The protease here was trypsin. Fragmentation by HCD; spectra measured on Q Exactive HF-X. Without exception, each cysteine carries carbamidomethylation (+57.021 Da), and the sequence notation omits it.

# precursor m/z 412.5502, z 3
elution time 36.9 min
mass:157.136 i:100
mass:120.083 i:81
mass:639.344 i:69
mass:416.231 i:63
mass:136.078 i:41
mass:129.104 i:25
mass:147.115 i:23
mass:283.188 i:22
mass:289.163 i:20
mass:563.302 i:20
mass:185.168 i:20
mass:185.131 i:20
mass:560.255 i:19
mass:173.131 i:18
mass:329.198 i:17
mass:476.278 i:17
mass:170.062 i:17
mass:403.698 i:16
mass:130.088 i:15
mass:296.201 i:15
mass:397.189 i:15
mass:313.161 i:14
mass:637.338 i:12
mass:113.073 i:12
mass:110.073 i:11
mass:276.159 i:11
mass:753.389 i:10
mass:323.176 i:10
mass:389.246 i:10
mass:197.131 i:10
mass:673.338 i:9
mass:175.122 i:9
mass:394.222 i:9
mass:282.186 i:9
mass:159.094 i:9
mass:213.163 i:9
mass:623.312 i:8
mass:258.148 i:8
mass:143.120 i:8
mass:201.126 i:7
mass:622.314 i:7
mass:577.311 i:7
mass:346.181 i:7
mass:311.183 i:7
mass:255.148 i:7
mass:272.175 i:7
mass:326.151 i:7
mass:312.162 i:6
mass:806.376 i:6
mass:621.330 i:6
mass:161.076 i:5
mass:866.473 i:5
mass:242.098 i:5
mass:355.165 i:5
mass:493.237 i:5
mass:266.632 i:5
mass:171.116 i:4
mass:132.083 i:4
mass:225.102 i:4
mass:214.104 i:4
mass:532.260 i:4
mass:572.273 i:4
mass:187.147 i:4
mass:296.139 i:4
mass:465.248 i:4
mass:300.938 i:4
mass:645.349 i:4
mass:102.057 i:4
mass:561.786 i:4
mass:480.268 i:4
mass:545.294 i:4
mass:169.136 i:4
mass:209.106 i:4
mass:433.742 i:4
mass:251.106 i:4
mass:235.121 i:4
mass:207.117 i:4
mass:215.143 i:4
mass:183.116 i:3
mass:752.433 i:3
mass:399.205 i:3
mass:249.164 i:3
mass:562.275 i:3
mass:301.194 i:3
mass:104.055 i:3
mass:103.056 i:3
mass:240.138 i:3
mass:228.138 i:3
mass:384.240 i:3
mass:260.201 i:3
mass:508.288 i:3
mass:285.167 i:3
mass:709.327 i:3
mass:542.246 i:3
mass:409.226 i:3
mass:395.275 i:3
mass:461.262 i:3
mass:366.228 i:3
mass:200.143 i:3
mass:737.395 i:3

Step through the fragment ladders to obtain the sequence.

The 3+ precursor at m/z 412.5502 corresponds to a neutral mass of 1234.629 Da.

y series, C-terminal end first, starting from the mass of water plus a proton (19.018):
y1 175.122: +156.104 = R
y2 272.175: +97.053 = P
y3 329.198: +57.023 = G
y4 416.231: +87.033 = S
y5 563.302: +147.071 = F
MH+ exceeds the last y ion by 672.33, corresponding to a gap of unknown composition

In the b series, reading runs from the N-terminus and begins at a proton (1.007):
b(n) 326.151: +325.144 = a gap of unknown composition
b(n) 397.189: +71.038 = A
b(n) 560.255: +163.066 = Y
b(n) 673.338: +113.083 = L/I

So far the sequence reads [325.144]AYLFSGPR, with masses in place of the unread parts. L = Leu or Ile.

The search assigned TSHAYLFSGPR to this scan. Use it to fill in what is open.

TSH weighs 325.139, for the gap of 325.144.
Whole peptide: calculated 1234.609 Da, measured 1234.629.

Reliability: 99%
Fragment assignments:
m/z 110.073: Imm-H
m/z 120.083: Imm-F
m/z 136.078: Imm-Y
m/z 175.122: y1
m/z 255.148: y2-NH3
m/z 272.175: y2
m/z 296.139: int SHA
m/z 326.151: b3
m/z 329.198: y3
m/z 397.189: b4
m/z 399.205: y4-NH3
m/z 416.231: y4
m/z 532.260: a5
m/z 542.246: b5-H2O
m/z 545.294: y5-H2O
m/z 560.255: b5
m/z 563.302: y5
m/z 645.349: a6
m/z 673.338: b6